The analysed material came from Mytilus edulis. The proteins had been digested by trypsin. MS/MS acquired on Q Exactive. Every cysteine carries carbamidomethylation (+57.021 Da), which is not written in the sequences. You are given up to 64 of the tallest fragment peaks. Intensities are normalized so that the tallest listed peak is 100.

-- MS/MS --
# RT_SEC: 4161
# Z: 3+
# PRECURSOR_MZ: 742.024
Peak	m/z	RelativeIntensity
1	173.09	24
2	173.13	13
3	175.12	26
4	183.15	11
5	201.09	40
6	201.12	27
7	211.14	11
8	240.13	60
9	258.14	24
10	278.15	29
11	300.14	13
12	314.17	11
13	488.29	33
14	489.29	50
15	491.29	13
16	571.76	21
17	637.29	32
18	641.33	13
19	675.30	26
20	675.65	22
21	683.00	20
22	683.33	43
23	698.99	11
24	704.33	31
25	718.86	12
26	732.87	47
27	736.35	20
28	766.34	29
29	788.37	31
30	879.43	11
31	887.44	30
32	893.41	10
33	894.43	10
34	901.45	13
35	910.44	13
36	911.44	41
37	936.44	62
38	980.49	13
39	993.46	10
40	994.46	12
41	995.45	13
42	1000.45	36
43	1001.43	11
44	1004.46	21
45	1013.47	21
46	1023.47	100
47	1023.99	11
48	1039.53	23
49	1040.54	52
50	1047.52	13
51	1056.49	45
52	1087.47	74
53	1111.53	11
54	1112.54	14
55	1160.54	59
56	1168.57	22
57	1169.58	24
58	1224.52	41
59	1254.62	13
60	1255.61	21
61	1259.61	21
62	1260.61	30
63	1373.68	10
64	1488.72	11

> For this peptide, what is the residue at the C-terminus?
That is arginine (R).

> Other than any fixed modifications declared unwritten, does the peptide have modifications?
Yes; oxidation on M18.

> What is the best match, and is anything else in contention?
  ISGASEKDIVHSGLEYSM[Oxidation]ER	very strong

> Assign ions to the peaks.
173.13 = a2, 175.12 = y1, 201.12 = b2, 240.13 = b3-H2O, 258.14 = b3, 637.29 = y5-CH4SO, 641.33 = b13^2, 704.33 = y19^3, 736.35 = parent-NH3^3, 766.34 = y6-CH4SO, 788.37 = b8, 887.44 = b17^2, 901.45 = b9, 936.44 = y8-CH4SO, 1023.47 = y9-CH4SO, 1087.47 = y9, 1224.52 = y10